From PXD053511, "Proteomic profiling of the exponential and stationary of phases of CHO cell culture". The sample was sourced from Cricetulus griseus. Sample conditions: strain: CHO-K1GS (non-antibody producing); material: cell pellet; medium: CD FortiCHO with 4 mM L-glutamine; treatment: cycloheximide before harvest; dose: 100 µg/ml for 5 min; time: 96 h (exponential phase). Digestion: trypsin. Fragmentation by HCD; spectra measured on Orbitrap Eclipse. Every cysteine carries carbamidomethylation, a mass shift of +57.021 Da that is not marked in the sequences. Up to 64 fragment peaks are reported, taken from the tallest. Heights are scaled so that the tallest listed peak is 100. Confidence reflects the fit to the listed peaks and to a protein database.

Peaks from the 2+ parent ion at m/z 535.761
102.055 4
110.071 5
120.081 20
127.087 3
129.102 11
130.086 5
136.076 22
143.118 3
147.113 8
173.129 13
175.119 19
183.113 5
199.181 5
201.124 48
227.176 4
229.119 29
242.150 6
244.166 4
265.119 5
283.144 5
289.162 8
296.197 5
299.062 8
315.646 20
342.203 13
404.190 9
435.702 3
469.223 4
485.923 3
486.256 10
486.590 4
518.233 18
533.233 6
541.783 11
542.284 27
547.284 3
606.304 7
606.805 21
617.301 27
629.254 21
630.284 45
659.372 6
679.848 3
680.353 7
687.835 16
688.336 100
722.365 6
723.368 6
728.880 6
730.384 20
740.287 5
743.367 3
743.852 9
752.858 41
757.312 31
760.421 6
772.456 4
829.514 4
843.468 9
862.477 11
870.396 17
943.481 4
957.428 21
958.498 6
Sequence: LSIQCYMR
Probability: 0.99
Modifications: only the fixed ones; Elemental formula: C45H75N13O13S2; Calculated mass: 1069.5049 Da; Backbone bonds with an ion: 6 of 7; Residues whose order the peaks leave open: Y6-M7
Ion assignments: immonium Y 136.076; a2 173.129; y1 175.119; b2-H2O 183.113; b2 201.124; b3-H2O 296.197; y6++ 435.702; y3 469.223; y4 629.254; y5-NH3 740.287; y5 757.312; y6 870.396; y7 957.428